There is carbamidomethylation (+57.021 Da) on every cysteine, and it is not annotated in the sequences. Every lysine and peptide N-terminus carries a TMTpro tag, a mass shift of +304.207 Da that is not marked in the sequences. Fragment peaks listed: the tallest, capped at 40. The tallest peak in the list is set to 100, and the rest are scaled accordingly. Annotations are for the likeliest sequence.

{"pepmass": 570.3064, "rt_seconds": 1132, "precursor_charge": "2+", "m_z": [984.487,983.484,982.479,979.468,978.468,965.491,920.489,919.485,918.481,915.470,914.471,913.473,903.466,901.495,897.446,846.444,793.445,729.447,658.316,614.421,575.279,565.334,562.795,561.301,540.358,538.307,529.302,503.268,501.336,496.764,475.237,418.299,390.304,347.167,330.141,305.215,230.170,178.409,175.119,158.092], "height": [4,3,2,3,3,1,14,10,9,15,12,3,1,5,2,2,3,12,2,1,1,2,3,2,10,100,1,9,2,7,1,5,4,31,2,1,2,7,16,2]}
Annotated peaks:
175.119,y1
347.167,y3
575.279,y5
418.299,b1
565.334,b2
793.445,b4
965.491,b6
158.092,y1-NH3
330.141,y3-NH3
658.316,y6-CH4SO
501.336,b2-CH4SO
614.421,b3-CH4SO
729.447,b4-CH4SO
901.495,b6-CH4SO
390.304,a1
538.307,p-CH4SO++
561.301,p-H2O++
305.215,intact tag
Peptide call: LM[Oxidation]LDGDR
Certainty: secure
Modifications: oxidation on M2 | Precursor mass error: +0.5 ppm | Intensity explained: 61% | Bond coverage: 4 of 6 | Taxon: Homo sapiens | Measured neutral mass: 1138.598 Da | Order taken from the database: L3-D4, G5-D6

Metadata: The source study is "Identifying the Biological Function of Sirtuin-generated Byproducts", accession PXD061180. Sample organism: Homo sapiens. Recorded for this sample: strain: HCT116; material: cell lysate; extract: soluble fraction after 48-58 °C heat gradient; multiplexed treatments: water control, O-acetyl-ADP-ribose, ADP-ribose, nicotinamide, NAD, AMP (1 mM each). Digested with trypsin. Fragmentation by HCD; spectra measured on Orbitrap Fusion Lumos.